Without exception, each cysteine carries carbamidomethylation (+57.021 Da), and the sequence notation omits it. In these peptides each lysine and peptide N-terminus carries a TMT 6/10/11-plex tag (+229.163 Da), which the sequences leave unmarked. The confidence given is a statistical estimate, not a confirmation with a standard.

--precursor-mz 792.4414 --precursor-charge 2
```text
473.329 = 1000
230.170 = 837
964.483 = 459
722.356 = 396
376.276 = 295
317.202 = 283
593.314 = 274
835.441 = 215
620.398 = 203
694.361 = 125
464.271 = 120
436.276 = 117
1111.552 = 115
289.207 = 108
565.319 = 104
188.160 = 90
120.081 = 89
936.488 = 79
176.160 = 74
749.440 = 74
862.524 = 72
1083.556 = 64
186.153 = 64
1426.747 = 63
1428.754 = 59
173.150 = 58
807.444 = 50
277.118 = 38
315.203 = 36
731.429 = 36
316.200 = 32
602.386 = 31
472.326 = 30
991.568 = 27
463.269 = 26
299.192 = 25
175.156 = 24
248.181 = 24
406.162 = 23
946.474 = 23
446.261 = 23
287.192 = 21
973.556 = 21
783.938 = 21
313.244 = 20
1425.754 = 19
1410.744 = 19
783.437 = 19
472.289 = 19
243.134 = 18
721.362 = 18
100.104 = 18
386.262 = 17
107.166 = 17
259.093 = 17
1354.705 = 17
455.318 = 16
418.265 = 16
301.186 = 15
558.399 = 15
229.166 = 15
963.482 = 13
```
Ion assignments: 120.081: imm(F), 230.170: cleaved tag, 243.134: internal-EL, 259.093: internal-EE, 277.118: internal-FE, 289.207: a1, 317.202: b1, 376.276: y1, 406.162: internal-FEE, 436.276: a2, 446.261: b2-H2O, 455.318: y2-H2O, 464.271: b2, 473.329: y2, 565.319: a3, 593.314: b3, 602.386: y3-H2O, 620.398: y3, 694.361: a4, 722.356: b4, 731.429: y4-H2O, 749.440: y4, 783.437: prec-H2O^2, 783.938: prec-H2O^2+i, 807.444: a5, 835.441: b5, 862.524: y5, 936.488: a6, 946.474: b6-H2O, 964.483: b6, 973.556: y6-H2O, 991.568: y6, 1083.556: a7, 1111.552: b7
Sequence: SFEELEFPK
Assignment confidence: high, 99%
Runners-up: none found
Bonds covered: 8 of 8
From protein: Phosphorylase b kinase regulatory subunit beta (Phkb, Q7TSH2)
Protein positions: 676-684
Observed mass: 1582.868 Da
Order taken from the database: none

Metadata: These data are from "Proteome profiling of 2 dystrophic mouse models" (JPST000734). Origin (species): Mus musculus. Digestion of the proteins employed trypsin. Fragment spectra were generated by HCD and measured on Q Exactive.